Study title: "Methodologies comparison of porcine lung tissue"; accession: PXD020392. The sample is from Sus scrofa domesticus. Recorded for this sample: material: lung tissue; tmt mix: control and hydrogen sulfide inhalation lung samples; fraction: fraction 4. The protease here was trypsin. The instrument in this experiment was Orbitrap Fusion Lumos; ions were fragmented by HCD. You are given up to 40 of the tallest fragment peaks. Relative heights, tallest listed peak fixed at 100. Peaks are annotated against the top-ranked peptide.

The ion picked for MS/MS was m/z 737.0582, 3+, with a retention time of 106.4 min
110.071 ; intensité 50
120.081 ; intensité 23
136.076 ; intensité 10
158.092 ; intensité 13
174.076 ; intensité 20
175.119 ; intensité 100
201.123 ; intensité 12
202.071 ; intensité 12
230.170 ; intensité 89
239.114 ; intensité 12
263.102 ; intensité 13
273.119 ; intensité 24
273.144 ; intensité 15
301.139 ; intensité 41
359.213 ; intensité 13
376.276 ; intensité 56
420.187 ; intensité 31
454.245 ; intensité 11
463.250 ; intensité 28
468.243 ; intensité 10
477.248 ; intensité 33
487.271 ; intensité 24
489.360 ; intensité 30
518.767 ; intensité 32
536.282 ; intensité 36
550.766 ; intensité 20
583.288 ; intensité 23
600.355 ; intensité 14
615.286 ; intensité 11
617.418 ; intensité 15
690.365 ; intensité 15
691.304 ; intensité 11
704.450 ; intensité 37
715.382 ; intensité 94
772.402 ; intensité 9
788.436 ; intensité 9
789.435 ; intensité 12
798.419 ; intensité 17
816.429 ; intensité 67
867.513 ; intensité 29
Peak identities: 376.276 y1 +K(+229.16) | 489.360 y2 +L | 617.418 y3 +Q | 704.450 y4 +S | 867.513 y5 +Y | 359.213 b1 +(+229.16)-E | 487.271 b2 +Q | 600.355 b3 +L | 715.382 b4 +D | 816.429 b5 +T | 477.248 b6(2+) +H | 550.766 b7(2+) +M(+15.99) | 615.286 b8(2+) +E | 798.419 b5-H2O | 468.243 b6-H2O(2+) | 788.436 a5 | 239.114 int(TH) | 110.071 imm H | 136.076 imm Y | 230.170 whole tag
Peptide call: (+229.16)-EQLDTHM(+15.99)ELYSQLK(+229.16), very high
Modifications: a TMT 6/10/11-plex tag on the N-terminus, oxidation on M7 and a TMT 6/10/11-plex tag on K14; Monoisotopic mass: 2208.1502 Da; Explained intensity: 57%; Cleavages seen: 13 of 13; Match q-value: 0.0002; Neutral mass: 2208.153 Da; Stretches of unproven order: none